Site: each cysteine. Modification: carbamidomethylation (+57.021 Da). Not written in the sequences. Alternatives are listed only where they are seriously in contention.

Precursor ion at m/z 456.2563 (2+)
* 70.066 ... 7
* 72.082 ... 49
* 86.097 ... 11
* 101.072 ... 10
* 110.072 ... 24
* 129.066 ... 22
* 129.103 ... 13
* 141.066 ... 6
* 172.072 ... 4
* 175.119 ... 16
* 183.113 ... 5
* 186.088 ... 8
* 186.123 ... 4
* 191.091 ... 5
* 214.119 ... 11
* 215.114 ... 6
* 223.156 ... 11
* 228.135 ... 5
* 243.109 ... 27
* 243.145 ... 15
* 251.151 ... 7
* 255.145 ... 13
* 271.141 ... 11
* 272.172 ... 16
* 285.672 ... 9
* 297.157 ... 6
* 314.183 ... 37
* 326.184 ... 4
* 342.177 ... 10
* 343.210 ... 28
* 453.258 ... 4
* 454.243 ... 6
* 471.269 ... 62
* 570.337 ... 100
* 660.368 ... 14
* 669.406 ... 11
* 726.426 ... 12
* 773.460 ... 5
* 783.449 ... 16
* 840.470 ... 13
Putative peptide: AGGGVVQAPR
P(correct): 0.99
Modifications: none; Monoisotopic mass: 910.4985 Da; Intensity explained: 82%; Cleavages seen: 9 of 9; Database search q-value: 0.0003; Organism: Streptomyces rimosus; Residues whose order the peaks leave open: none
Interpreted peaks: 70.066 -> Imm-P; 72.082 -> Imm-V; 101.072 -> a(2); 129.066 -> b(2); 172.072 -> int(GGG); 175.119 -> y(1); 186.088 -> b(3); 214.119 -> int(GGV); 215.114 -> a(4); 228.135 -> int(VQ); 243.109 -> b(4); 255.145 -> y(2)-NH3; 271.141 -> int(GGGV); 272.172 -> y(2); 285.672 -> y(5)^2; 297.157 -> int(QAP); 314.183 -> a(5); 326.184 -> y(3)-NH3; 342.177 -> b(5); 343.210 -> y(3); 453.258 -> y(4)-H2O; 454.243 -> y(4)-NH3; 471.269 -> y(4); 570.337 -> y(5); 669.406 -> y(6); 726.426 -> y(7); 783.449 -> y(8); 840.470 -> y(9)

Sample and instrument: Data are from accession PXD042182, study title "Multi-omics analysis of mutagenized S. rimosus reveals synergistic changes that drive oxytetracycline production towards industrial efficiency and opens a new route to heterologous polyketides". The sample comes from Streptomyces rimosus subsp. rimosus. Conditions of this sample: material: cells. The protein sample was treated with trypsin for digestion. The instrument was Q Exactive HF. The peak lists were processed by MaxQuant, which moves fragments of known charge to their 1+ m/z.